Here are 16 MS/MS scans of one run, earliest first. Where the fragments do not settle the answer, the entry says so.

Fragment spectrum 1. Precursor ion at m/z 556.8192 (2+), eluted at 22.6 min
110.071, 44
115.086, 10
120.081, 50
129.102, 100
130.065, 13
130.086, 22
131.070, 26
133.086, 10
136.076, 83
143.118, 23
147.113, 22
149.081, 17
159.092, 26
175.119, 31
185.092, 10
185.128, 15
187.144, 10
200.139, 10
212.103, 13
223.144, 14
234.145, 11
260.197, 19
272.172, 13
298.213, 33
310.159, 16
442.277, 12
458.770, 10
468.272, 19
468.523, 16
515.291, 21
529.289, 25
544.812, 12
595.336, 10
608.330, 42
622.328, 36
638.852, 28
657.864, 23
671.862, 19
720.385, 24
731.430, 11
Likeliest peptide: PNGIEIGVVSK
Estimated probability: 0.75
Close rivals: none of these (prob. 0.25)
Ion assignments: 129.10 y1-18, 147.11 y1, 130.09 y1-17, 212.10 b2, 731.43 y7, 234.15 y2

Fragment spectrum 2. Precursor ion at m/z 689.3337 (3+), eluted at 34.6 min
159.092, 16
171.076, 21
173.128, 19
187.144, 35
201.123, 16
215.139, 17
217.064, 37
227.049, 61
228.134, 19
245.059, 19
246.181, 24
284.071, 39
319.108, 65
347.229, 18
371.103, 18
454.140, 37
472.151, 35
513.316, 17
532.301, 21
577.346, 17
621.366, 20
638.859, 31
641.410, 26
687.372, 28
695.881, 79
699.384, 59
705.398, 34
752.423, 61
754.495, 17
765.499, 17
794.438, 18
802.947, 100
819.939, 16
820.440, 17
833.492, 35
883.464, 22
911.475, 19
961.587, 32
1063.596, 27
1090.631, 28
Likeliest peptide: C[+39.9949]TGC[+57.0215]TINWEKKMNLTVK
Estimated probability: 0.75
Close rivals: none of these (prob. 0.25)
Ion assignments: 802.95 y13^2, 695.88 y11^2, 319.11 TGC[+57.0215] internal, 227.05 b2-18, 752.42 y12^2, 284.07 b3-18, 217.06 a2, 833.49 y7, 187.14 TI-28 internal, 705.40 y6, 961.59 y8, 638.86 y10^2, 1090.63 y9, 246.18 y2, 245.06 b2, 911.48 y15^2, 228.13 IN internal, 173.13 TV-28 internal, 347.23 y3, 794.44 y13-17^2, 215.14 TI internal, 201.12 TV internal, 159.09 imm(W)

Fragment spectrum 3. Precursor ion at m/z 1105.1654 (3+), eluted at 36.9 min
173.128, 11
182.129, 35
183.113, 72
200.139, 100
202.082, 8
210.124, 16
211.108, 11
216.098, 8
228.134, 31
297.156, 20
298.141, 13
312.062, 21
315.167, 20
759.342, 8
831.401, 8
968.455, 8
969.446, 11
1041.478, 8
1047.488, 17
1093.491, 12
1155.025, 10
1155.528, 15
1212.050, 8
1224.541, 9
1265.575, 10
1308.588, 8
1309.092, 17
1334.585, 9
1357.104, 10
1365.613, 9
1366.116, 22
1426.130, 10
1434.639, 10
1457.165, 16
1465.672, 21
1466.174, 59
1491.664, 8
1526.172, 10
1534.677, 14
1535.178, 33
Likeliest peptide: SQN[+0.9840]NTLGRSGYYGSSEM[+15.9949]PSSPSYLSGGQQQK selected as M+1
Estimated probability: 0.20
Close rivals: SQNN[+0.9840]TLGRSGYYGSSEM[+15.9949]PSSPSYLSGGQQQK selected as M+1 (prob. 0.15); SQNNTLGRSGYYGSSEM[+15.9949]PSSPSYLSGGQQQK selected as M+2 (prob. 0.05); none of these (prob. 0.60)
Deamidation and a 13C precursor both add about 1 Da.
Ion assignments (best match): 1434.64 y27^2, 1426.13 y27-17^2, 1334.59 b25^2, 1491.66 y28^2, 216.10 b2, 1212.05 y23-18^2

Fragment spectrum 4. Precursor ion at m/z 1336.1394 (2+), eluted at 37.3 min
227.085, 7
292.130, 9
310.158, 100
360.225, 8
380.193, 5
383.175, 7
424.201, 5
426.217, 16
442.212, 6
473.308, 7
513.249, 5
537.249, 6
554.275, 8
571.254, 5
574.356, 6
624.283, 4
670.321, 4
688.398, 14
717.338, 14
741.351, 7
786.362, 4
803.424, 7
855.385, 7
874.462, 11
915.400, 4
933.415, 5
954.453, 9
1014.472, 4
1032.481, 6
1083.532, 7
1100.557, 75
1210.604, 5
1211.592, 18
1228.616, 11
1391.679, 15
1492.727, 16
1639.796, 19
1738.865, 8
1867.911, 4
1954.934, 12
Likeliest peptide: YQAK[+226.0776]SEVFTYQPEADNTLNVK
Estimated probability: 0.90
Close rivals: none in contention
Mods: biotinylation on K4
Chemical formula: C119H179N29O39S
Precursor mass error: +0.3 ppm
Share of listed intensity explained: 69%
Order not shown by the fragments: Y1-Q2, A3-K4, P12-E13, N19-K21
Ion assignments: 1100.56 y10, 1639.80 y14, 1211.59 y11-17, 426.22 AK[+226.0776] internal, 1492.73 y13, 1391.68 y12, 717.34 b4, 688.40 y6, 1954.93 y17, 1228.62 y11, 874.46 y8, 292.13 b2, 1738.87 y15, 360.23 y3, 554.28 QAK[+226.0776] internal, 803.42 y7, 1083.53 y10-17, 473.31 y4, 574.36 y5, 442.21 K[+226.0776]S internal, 1032.48 b7, 571.25 K[+226.0776]SE internal, 424.20 K[+226.0776]S-18 internal, 1210.60 y11-18, 513.25 AK[+226.0776]S internal, 933.42 b6, 786.36 b11^2, 1014.47 b7-18, 670.32 K[+226.0776]SEV internal, 1867.91 y16, 915.40 b6-18

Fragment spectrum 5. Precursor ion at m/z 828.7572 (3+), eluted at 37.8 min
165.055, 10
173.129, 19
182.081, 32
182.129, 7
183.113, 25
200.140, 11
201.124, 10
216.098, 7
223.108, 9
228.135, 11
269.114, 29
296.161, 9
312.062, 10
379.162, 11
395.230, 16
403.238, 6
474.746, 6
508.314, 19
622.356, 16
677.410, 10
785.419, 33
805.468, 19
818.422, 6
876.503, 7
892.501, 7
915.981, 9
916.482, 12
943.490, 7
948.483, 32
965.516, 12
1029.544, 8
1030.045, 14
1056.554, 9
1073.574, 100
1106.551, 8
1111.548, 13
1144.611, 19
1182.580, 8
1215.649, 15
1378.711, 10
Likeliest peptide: GGALQVSVTAFQVDYYPYH[+57.0215]LAK
Estimated probability: 0.35
Close rivals: none of these (prob. 0.65)
Ion assignments: 785.42 y6, 948.48 y7, 1111.55 y8, 200.14 y2-18, 201.12 y2-17, 474.75 y7^2

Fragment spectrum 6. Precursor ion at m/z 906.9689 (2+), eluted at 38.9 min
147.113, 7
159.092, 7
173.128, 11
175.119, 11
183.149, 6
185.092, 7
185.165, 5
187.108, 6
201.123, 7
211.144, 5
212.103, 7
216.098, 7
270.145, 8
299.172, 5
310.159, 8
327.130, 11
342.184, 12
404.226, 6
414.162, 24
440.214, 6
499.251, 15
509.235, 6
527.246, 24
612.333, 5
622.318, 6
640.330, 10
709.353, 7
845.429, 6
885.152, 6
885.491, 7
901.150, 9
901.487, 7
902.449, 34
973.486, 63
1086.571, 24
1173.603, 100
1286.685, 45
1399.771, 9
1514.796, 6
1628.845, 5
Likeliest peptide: SPNDLISIAGSK[+226.0776]ASAR
Estimated probability: 0.90
Close rivals: none in contention
Mods: biotinylation on K12
Chemical formula: C76H129N23O26S
Precursor mass error: +1.8 ppm
Share of listed intensity explained: 83%
Protein match: Mitoguardin (Miga, Q9W3F7)
Order not shown by the fragments: S1-P2, S11-K12, A13-A15
Ion assignments: 1173.60 y10, 973.49 y8, 1286.69 y11, 902.45 y7, 527.25 b5, 1086.57 y9, 414.16 b4, 499.25 a5, 173.13 IS-28 internal, 327.13 PND internal, 175.12 y1, 640.33 b6, 1399.77 y12, 709.35 b7-18, 185.09 b2, 216.10 AGS internal, 212.10 PN internal, 201.12 IS internal, 1514.80 y13, 509.24 b5-18, 440.21 PNDL internal, 622.32 b6-18, 845.43 y6, 404.23 y4, 612.33 a6, 1628.85 y14

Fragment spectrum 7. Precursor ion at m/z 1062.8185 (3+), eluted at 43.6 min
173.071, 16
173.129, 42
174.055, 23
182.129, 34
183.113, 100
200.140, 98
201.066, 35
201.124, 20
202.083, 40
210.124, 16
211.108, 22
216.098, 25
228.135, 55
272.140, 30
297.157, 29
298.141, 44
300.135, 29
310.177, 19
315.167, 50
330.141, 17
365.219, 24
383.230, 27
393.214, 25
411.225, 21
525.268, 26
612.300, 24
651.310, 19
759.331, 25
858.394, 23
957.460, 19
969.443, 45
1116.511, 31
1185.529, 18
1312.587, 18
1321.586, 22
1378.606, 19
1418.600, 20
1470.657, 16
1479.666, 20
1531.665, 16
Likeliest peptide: unknown

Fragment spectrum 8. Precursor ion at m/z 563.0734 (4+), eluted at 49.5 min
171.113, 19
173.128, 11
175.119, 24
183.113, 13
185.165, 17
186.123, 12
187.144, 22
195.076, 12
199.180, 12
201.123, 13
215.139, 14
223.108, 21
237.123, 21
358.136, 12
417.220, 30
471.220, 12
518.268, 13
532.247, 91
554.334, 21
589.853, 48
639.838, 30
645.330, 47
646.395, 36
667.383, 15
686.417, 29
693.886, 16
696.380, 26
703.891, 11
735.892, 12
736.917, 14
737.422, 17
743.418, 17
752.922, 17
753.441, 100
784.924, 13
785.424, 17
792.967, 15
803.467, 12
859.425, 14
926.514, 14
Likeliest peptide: [+57.0215]-ASAGPLKGRLVAIVDVIDQNR
Estimated probability: 0.20
Close rivals: ASAGPLK[+57.0215]GRLVAIVDVIDQNR (prob. 0.10); none of these (prob. 0.70)
Positional isomers that this scan does not fully resolve.
Ion assignments (best match): 753.44 b15^2, 532.25 y4, 589.85 b12^2, 645.33 y5, 646.40 b13^2, 417.22 y3, 175.12 y1, 554.33 b11^2, 171.11 VA internal, 859.43 y7, 186.12 KG internal, 358.14 DQN internal, 471.22 IDQN internal

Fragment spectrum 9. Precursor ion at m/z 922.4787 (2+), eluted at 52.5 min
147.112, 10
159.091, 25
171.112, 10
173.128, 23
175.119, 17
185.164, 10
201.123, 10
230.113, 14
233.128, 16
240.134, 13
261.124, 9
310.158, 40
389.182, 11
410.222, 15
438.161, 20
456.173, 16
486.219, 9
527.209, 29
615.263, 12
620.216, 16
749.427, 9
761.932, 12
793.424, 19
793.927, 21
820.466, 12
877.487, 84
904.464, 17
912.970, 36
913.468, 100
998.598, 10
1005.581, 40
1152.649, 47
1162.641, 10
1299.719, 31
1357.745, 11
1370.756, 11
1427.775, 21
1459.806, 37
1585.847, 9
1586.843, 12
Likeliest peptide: QEGTGAFFKGAFSNILR selected as M+1
Estimated probability: 0.99
Close rivals: none in contention
Mods: none
Chemical formula: C84H127N23O24
Share of listed intensity explained: 61%
Protein match: ADP,ATP carrier protein (sesB, Q26365)
Order not shown by the fragments: Q1-E2, G3-T4, F12-L16
Ion assignments: 913.47 prec-17^2, 877.49 y8, 1152.65 y10, 1005.58 y9, 912.97 prec-18^2, 1299.72 y11, 527.21 b6-17, 1427.78 y13, 793.93 y15^2 isotope, 793.42 y15^2, 175.12 y1, 456.17 b5-17, 230.11 a2, 1586.84 y15 isotope, 820.47 y7, 1370.76 y12, 749.43 y6, 1585.85 y15

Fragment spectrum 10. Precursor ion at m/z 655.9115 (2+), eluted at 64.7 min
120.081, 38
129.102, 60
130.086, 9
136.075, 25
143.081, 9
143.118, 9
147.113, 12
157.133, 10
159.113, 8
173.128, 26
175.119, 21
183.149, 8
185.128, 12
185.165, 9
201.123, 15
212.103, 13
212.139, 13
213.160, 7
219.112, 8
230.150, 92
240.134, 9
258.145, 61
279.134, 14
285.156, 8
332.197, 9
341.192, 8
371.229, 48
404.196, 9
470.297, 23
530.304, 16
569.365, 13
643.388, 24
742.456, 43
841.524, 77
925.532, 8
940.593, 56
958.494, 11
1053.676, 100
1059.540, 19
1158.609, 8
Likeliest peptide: [+57.0215]-SILVVVLQQVR
Estimated probability: 0.70
Close rivals: none of these (prob. 0.30)
Ion assignments: 1053.68 y9, 230.15 a2, 841.52 y7, 258.15 b2, 940.59 y8, 371.23 b3, 742.46 y6, 643.39 y5, 470.30 b4, 175.12 y1, 530.30 y4, 569.37 b5, 185.17 LV-28 internal, 240.13 b2-18, 213.16 LV internal

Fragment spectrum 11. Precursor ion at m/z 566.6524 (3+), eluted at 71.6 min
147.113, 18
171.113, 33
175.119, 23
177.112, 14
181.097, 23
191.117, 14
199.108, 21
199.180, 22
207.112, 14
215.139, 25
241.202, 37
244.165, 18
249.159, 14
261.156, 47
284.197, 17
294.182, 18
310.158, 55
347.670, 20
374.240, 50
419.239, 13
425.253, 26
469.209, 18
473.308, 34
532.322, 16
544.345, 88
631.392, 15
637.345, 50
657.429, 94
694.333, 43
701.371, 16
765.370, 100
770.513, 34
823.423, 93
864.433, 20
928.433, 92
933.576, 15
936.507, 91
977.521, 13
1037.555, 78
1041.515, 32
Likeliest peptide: [+57.0215]-M[+15.9949]RYVAAYLLAVLGGK
Estimated probability: 0.60
Close rivals: none of these (prob. 0.40)
Ion assignments: 765.37 b6, 657.43 y7, 928.43 b7, 544.35 y6, 374.24 y4, 261.16 y3, 694.33 b5, 770.51 y8, 473.31 y5, 171.11 VA internal, 1041.52 b8, 347.67 b5^2, 864.43 b7-64, 147.11 y1, 284.20 LAV internal, 701.37 b6-64, 933.58 y9, 419.24 RYV internal, 977.52 b8-64

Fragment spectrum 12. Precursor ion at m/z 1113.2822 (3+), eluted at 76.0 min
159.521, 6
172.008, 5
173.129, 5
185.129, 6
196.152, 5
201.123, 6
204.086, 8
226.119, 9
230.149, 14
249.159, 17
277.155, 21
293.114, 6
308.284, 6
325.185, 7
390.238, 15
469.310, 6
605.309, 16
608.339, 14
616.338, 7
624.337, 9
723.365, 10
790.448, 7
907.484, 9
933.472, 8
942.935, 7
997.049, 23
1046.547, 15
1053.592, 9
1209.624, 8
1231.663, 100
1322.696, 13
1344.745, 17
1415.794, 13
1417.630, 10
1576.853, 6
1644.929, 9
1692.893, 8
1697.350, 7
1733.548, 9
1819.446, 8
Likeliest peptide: LYLAAEKQEYIVATVTKAIPQVALDLNFSK selected as M+1
Estimated probability: 0.90
Close rivals: none in contention
Mods: none
Chemical formula: C155H250N36O45
Share of listed intensity explained: 78%
Protein match: 39 kDa FK506-binding nuclear protein (Fkbp39, P54397)
Order not shown by the fragments: L1-Y2, A4-E9, V12-V15, T16-K17, P20-V22, A23-L24, L26-K30
Ion assignments: 1231.66 y11, 997.05 b18^2, 277.16 b2, 1344.75 y12, 249.16 a2, 605.31 b10^2, 1046.55 b9, 390.24 b3, 230.15 TK internal, 608.34 y5, 1322.70 b11, 1415.79 y13, 723.37 y6, 624.34 PQVALD internal, 1053.59 b19^2, 226.12 PQ internal, 1644.93 y15, 907.48 y8, 1209.62 b10, 325.19 PQV internal, 616.34 y11^2, 293.11 EY internal, 185.13 LA internal, 201.12 TV internal, 173.13 TV-28 internal

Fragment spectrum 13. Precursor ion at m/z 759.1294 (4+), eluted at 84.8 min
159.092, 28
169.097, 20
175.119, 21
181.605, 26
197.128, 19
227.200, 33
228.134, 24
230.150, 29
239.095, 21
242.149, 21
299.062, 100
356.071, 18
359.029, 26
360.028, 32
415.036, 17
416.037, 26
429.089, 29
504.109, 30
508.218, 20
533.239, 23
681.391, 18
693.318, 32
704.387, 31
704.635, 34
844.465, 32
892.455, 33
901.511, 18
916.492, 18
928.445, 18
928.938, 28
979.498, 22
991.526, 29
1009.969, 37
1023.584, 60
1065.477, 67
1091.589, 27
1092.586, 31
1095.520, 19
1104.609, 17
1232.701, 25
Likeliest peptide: VGAAPATLYAVYSEFARSIPGFQQMSDR selected as M+1
Estimated probability: 0.90
Close rivals: none in contention
Mods: none
Chemical formula: C136H206N36O41S
Share of listed intensity explained: 22%
Protein match: Not1, isoform H (Not1, A0A0B4LEZ3)
Order not shown by the fragments: V1-A3, A4-L8, A10-V11, S13-I19, P20-Q24, M25-D27
Ion assignments: 1065.48 y9, 1009.97 y17^2, 844.47 b9, 228.13 b3, 533.24 y9^2, 175.12 y1, 508.22 y4, 681.39 b8, 928.45 y16^2

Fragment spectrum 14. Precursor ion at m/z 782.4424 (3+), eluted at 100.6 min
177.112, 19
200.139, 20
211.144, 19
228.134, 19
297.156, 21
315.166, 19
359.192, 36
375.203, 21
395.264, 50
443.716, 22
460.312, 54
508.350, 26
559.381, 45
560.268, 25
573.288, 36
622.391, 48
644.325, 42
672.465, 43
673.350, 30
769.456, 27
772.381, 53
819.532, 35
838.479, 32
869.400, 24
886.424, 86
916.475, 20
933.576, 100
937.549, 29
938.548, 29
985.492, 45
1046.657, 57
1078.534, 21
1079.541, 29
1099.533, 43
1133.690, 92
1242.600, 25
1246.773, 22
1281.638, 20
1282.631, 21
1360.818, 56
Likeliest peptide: KSDELAQNVNLSINFLVSLLK
Estimated probability: 0.99
Close rivals: none in contention
Mods: none
Chemical formula: C105H177N27O33
Precursor mass error: +2.2 ppm
Share of listed intensity explained: 68%
Protein match: Large ribosomal subunit protein uL1 (RpL10Ab, Q9VTP4)
Order not shown by the fragments: K1-L5, S18-K21
Ion assignments: 933.58 y8, 1133.69 y10, 886.42 b8, 1046.66 y9, 1360.82 y12, 460.31 y4, 772.38 b7, 559.38 y5, 985.49 b9, 672.47 y6, 1099.53 b10, 644.33 b6, 573.29 b5, 819.53 y7, 869.40 b8-17, 443.72 b8^2, 1246.77 y11, 375.20 INF internal, 1282.63 b12-17, 297.16 NLS-18 internal, 1281.64 b12-18, 200.14 NL-28 internal, 315.17 NLS internal, 228.13 NL internal

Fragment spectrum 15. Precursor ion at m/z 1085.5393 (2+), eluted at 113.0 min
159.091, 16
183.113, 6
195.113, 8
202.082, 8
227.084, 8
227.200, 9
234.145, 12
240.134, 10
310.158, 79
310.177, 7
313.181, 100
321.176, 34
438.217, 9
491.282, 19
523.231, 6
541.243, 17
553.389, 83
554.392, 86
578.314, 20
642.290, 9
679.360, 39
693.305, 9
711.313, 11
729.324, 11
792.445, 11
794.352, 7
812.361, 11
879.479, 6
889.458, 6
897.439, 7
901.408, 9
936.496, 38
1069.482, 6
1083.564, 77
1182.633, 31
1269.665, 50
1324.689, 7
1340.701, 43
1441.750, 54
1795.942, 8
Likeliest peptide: STGEK[+226.0776]TASVFGSITSGISSK
Estimated probability: 0.90
Close rivals: none in contention
Mods: biotinylation on K5
Chemical formula: C92H152N24O34S
Precursor mass error: +0.8 ppm
Share of listed intensity explained: 52%
Order not shown by the fragments: S1-K5, G16-I17, S19-K20
Ion assignments: 1083.56 y11, 1441.75 y15, 1269.67 y13, 1340.70 y14, 679.36 y7, 936.50 y10, 321.18 y3, 1182.63 y12, 578.31 y6, 491.28 y5, 541.24 GEK[+226.0776] internal, 234.15 y2, 711.31 b5-18, 792.45 y8, 812.36 b6-18, 729.32 b5, 642.29 TGEK[+226.0776] internal, 901.41 b7, 523.23 GEK[+226.0776]-18 internal, 879.48 y9, 889.46 y16-18^2

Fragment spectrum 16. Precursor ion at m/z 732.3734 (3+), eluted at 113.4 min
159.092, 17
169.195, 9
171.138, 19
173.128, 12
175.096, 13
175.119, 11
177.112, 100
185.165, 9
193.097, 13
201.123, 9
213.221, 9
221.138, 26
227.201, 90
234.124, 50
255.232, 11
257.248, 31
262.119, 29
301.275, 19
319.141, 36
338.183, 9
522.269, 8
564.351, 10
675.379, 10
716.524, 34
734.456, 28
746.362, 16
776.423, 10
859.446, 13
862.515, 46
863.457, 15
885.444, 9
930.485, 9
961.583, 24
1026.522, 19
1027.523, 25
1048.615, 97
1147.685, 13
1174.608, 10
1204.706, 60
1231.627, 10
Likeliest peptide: C[+39.9949]KRTVAGGAWVYSTTAAASVR
Estimated probability: 0.35
Close rivals: none of these (prob. 0.65)
Ion assignments: 1026.52 y10, 159.09 imm(W), 863.46 y9, 175.12 y1, 776.42 y8, 675.38 y7

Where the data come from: Derived from Drosophila melanogaster. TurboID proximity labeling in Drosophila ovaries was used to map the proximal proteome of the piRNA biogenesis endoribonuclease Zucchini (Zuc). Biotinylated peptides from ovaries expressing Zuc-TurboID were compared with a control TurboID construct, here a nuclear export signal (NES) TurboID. Sample conditions: material: ovary; genotype: transgenic Zucchini-TurboID; treatment: bait: Zucchini-TurboID; extract: streptavidin-enriched biotinylated peptides. enzyme=trypsin. Spectra were recorded on Orbitrap Eclipse using HCD fragmentation.